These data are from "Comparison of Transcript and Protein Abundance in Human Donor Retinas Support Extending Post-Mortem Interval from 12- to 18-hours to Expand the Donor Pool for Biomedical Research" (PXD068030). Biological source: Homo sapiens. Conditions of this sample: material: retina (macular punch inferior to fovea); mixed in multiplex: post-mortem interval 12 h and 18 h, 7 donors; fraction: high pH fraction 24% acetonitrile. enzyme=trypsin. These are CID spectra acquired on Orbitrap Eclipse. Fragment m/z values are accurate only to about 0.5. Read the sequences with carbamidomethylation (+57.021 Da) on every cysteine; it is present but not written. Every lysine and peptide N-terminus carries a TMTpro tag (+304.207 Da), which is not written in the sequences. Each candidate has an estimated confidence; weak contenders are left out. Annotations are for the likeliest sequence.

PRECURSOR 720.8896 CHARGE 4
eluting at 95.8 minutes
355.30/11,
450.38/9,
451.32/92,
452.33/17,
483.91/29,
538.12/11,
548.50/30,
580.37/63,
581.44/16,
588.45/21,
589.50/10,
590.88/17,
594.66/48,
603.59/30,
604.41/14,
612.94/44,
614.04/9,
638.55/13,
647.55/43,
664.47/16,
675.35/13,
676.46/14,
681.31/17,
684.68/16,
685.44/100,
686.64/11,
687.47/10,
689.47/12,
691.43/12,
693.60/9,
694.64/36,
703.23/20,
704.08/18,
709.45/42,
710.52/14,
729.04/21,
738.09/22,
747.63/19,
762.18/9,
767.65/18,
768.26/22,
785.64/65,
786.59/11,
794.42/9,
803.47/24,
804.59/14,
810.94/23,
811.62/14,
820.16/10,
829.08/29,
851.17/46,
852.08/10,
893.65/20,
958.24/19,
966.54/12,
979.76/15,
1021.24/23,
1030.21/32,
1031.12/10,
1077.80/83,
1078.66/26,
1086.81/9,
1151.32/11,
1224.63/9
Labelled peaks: y1 +K (451.32) | y2 +E (580.37) | y3 +E (709.45) | y3++ (355.30) | y7++ (590.88) | y8++ +I (647.55) | y10++ +SL (747.63) | y11++ +Y (829.08) | y12++ +E (893.65) | y13++ +E (958.24) | b3 +IGI (588.45) | b4 +T (689.47) | b5 +N (803.47) | b6 +Y (966.54) | b7++ +E (548.50) | b8 +E (1224.63) | b8++ (612.94) | b9++ +Y (694.64) | b10++ +S (738.09) | b11++ +L (794.42) | b12++ +I (851.17) | b14++ +QE (979.76) | b15++ +T (1030.21) | b16++ +I (1086.81) | b17++ +E (1151.32) | y3-H2O (691.43) | b9-H2O++ (685.44) | b10-H2O++ (729.04) | b11-H2O++ (785.64) | b16-H2O++ (1077.80) | y1 iso1 (452.33) | y2 iso1 (581.44) | b3 iso1 (589.50) | y3 iso1 (710.52) | b5 iso1 (804.59)
Peptide candidates:
* IGITNYEEYSLIQETIEEK (99%)
PTMs: only the fixed ones
Monoisotopic mass: 2879.5301 Da
Precursor error: -0.3 ppm
Bonds covered: 15 of 18
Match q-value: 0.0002